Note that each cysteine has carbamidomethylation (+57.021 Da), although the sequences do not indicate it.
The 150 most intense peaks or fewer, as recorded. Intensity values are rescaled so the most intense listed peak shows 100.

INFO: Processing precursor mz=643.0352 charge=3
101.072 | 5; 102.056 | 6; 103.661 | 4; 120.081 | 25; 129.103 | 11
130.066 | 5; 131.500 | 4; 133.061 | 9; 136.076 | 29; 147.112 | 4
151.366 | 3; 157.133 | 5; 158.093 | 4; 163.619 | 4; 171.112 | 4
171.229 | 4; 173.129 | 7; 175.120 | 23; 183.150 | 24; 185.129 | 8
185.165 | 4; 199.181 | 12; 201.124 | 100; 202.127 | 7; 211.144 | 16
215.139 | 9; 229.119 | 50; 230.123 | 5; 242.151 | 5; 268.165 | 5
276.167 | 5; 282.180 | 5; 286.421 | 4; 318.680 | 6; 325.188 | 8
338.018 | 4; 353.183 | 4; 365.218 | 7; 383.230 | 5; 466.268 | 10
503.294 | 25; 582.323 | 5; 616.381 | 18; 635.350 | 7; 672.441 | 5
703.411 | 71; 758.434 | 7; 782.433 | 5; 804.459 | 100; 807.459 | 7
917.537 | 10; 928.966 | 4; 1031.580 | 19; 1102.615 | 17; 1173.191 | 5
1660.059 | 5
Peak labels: a2 = 201.12 | y7 = 804.46 | y6 = 703.41 | b2 = 229.12 | y4 = 503.29 | internal PL-28 = 183.15 | y1 = 175.12 | y9 = 1031.58 | y5 = 616.38 | y10 = 1102.62 | internal PL = 211.14 | y8 = 917.54 | internal IT = 215.14 | internal LA = 185.13 | a2 M+1 = 202.13 | b8-18 = 807.46 | internal PLA = 282.18 | internal TPLA = 383.23 | b2 M+1 = 230.12 | y2 = 276.17 | internal LA-28 = 157.13 | y1-17 = 158.09
Candidate: DITPLATLANLTSINLTR (confidence 0.99)
Modifications: none
Formula: C84H147N23O28
Precursor mass error: +2.7 ppm
Explained intensity: 69%
Cleavages seen: 10 of 17
Taxon: Trypanosoma brucei
Precursor neutral mass: 1926.084 Da

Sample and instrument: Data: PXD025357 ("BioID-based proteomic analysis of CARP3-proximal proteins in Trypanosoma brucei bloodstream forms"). Material from Trypanosoma brucei was analysed. The sample: material: cells; time: bloodstream form. The proteins underwent trypsin digestion. Instrument of acquisition: Q Exactive. The software merged each recognised isotope cluster into one peak at charge 1.